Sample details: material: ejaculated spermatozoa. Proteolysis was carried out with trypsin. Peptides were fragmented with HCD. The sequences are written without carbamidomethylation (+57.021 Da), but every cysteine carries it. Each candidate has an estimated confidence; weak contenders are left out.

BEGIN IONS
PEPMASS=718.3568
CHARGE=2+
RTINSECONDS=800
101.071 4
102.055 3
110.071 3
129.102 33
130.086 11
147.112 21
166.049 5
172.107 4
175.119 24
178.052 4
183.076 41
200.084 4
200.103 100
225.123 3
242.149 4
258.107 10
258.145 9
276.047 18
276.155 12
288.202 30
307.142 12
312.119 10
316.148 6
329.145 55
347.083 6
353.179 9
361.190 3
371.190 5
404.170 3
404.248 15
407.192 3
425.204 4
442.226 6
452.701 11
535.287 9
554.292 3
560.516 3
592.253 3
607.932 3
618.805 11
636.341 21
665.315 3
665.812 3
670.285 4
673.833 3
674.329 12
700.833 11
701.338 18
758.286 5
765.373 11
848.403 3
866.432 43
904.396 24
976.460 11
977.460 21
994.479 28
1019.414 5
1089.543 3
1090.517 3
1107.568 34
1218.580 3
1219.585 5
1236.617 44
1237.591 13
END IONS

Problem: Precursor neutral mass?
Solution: Subtract 1.00728 from the m/z and multiply the result by 2: 1434.699 Da.

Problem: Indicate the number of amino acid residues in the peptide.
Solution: A total of 12 residues.

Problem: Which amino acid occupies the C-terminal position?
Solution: Lysine, written K.

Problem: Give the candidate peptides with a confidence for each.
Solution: AQELQTETMKEK
Chance of being right: 0.99

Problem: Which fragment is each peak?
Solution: y1 +K 147.112, y2 +E 276.155, y3 +K 404.248, y4 +M 535.287, y5 +T 636.341, y6 +E 765.373, y7 +T 866.432, y8 +Q 994.479, y9 +L 1107.568, y9++ 554.292, y10 +E 1236.617, y10++ 618.805, b2 +AQ 200.103, b3 +E 329.145, b4 +L 442.226, y1-H2O 129.102, y1-NH3 130.086, y2-H2O 258.145, y7-H2O 848.403, y8-H2O 976.460, y8-NH3 977.460, y9-H2O 1089.543, y10-H2O 1218.580, y10-NH3 1219.585, y11-H2O++ 673.833, y11-NH3++ 674.329, b2-NH3 183.076, b3-NH3 312.119, b4-NH3 425.204, a2 172.107, internal-LQ 242.149, internal-QE 258.107, internal-QEL-H2O 353.179, internal-TMK 361.190, internal-QEL 371.190, Q immonium 101.071, E immonium 102.055

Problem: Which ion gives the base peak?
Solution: m/z 200.103 corresponds to b2, i.e. the first 2 residues (AQ), charge 1+.

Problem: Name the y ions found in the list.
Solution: y1, y2, y3, y4, y5, y6, y7, y8, y9 and y10.

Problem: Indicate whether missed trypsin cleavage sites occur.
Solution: The missed-cleavage count is 1, with no cut after K10.